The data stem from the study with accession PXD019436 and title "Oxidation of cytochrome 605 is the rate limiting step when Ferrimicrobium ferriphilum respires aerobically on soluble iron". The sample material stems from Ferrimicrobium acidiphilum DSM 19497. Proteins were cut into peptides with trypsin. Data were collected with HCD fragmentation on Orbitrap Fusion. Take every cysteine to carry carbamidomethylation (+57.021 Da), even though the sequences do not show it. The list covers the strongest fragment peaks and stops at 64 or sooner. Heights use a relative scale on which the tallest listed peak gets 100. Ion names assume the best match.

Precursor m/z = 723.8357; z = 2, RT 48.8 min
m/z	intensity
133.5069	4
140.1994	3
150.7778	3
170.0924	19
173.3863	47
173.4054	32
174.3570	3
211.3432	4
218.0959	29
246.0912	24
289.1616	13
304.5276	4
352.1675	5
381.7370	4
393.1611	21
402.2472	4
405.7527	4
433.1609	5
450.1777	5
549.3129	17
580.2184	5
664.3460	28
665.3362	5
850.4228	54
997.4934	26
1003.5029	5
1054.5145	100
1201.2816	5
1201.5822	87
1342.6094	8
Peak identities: {"y3": 289.1616, "y4": 402.2472, "y5": 549.3129, "y6": 664.3460, "y7": 850.4228, "y8": 997.4934, "y9": 1054.5145, "y10": 1201.5822, "b2": 246.0912, "b3": 393.1611, "b4": 450.1777, "b4-NH3": 433.1609, "b5-NH3": 580.2184, "a2": 218.0959, "internal FGF": 352.1675}
Best match: NMFGFWDFIGGR
Confidence in the match: very strong
Mods: none
Chemical formula: C69H91N17O16S
Precursor mass error: +1.2 ppm
Matched intensity: 74%
Cleavages seen: 8 of 11
Protein: Glucose-6-phosphate isomerase (pgi, A0A0D8FXW8)
Organism: Ferrimicrobium acidiphilum
Peptide ends: one end was not made by the enzyme
Order not fixed by the main ion series: N1-M2, G10-R12